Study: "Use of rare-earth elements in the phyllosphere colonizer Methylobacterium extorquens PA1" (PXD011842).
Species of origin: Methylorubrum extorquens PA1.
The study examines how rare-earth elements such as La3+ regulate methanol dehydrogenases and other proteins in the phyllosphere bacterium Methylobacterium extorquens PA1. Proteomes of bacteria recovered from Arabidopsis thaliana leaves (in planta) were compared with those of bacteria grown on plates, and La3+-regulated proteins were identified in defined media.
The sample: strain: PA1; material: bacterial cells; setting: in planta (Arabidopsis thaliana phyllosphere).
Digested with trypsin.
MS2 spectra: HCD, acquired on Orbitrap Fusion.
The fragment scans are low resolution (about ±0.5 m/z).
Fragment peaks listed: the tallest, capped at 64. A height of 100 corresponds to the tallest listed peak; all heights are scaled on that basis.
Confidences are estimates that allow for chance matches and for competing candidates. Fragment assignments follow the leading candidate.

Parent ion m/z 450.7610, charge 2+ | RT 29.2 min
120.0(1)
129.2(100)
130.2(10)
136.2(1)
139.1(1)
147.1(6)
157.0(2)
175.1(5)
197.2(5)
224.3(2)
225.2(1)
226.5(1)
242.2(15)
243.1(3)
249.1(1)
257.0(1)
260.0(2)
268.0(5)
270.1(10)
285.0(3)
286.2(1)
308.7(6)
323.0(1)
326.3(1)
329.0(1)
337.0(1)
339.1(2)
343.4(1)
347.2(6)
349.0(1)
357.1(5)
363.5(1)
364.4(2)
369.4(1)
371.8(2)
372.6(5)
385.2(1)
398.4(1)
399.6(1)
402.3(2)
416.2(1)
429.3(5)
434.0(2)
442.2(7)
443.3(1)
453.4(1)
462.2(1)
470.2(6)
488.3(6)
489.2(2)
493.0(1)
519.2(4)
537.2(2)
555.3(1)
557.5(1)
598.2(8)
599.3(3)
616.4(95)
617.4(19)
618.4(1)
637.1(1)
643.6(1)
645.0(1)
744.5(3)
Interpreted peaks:
- y5, 616.4
- y5 iso1, 617.4
- y5-H2O, 598.2
- y3, 347.2
- y5++, 308.7
- b2-NH3, 268.0
- y1, 175.1
- b4-NH3, 537.2
Best hit: QRRIDGR
Assignment confidence: 30%